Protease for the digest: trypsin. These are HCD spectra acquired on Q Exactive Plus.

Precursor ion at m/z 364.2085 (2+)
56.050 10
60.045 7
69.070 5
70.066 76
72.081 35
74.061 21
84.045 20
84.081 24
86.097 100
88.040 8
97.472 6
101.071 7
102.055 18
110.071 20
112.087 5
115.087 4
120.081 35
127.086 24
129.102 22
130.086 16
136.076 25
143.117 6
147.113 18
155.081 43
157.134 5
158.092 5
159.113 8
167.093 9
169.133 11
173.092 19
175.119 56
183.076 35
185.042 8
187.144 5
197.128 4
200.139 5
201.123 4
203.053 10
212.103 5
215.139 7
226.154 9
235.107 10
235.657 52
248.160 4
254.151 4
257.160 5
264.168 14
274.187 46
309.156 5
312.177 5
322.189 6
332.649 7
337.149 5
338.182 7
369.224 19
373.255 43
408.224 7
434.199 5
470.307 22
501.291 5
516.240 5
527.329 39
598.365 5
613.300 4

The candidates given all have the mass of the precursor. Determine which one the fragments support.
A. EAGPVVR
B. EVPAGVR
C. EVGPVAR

EAGPVVR, labeled A. Matching b and y ions: 8 for A, 3 for B and 2 for C.

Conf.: 99%
Peak identities: [(70.066, "imm P"), (175.119, "y1+"), (235.657, "y4++"), (274.187, "y2+"), (373.255, "y3+"), (155.081, "int. GP"), (527.329, "y5+"), (72.081, "imm V"), (183.076, "b2-H2O+"), (127.086, "int. GP-CO"), (470.307, "y4+"), (84.045, "imm E-H2O"), (173.092, "a2+"), (102.055, "a1+"), (264.168, "y5++"), (169.133, "int. PV-CO"), (257.160, "y2-NH3+"), (158.092, "y1-NH3+"), (112.087, "imm R-NH3"), (598.365, "y6+"), (337.149, "b4-H2O+"), (197.128, "int. PV"), (254.151, "int. GPV")]